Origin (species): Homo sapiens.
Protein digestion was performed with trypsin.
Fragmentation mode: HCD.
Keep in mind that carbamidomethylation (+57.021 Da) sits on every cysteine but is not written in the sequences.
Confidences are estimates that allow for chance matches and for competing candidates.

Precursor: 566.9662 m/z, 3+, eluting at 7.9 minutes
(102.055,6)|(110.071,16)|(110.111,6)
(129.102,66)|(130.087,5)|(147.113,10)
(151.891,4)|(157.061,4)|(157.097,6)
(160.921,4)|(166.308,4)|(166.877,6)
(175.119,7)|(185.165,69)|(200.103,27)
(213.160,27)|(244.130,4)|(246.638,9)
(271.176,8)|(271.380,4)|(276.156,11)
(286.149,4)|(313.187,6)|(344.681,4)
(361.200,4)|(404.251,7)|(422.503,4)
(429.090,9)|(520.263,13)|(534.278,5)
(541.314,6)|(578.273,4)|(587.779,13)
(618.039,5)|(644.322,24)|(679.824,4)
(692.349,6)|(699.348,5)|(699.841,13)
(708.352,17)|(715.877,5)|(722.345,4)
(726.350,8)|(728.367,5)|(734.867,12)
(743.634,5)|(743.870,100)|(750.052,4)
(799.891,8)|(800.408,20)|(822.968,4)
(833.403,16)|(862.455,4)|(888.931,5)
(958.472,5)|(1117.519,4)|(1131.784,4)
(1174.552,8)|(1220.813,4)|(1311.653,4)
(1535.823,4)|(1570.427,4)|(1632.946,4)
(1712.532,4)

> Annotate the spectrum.
imm E 102.055, imm H 110.071, y1-H2O 129.102, y1-NH3 130.087, y1 147.113, a2 185.165, int AQ 200.103, b2 213.160, y2 276.156, int IAQ 313.187, y3 404.251, y4 541.314, y9^2 587.779, y10^2 644.322, y11-H2O^2 699.348, y11-NH3^2 699.841, y11^2 708.352, y12-H2O^2 734.867, y12^2 743.870, y13^2 800.408, y7 958.472, y9 1174.552

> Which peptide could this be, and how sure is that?
VIAQLSECEKHKEK (99%)

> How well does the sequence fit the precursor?
Compared with the calculated m/z (566.9663), the error amounts to -0.2 ppm.

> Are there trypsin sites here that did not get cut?
The enzyme failed to cut after K10 and K12, giving a count of 2.

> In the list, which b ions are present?
b2.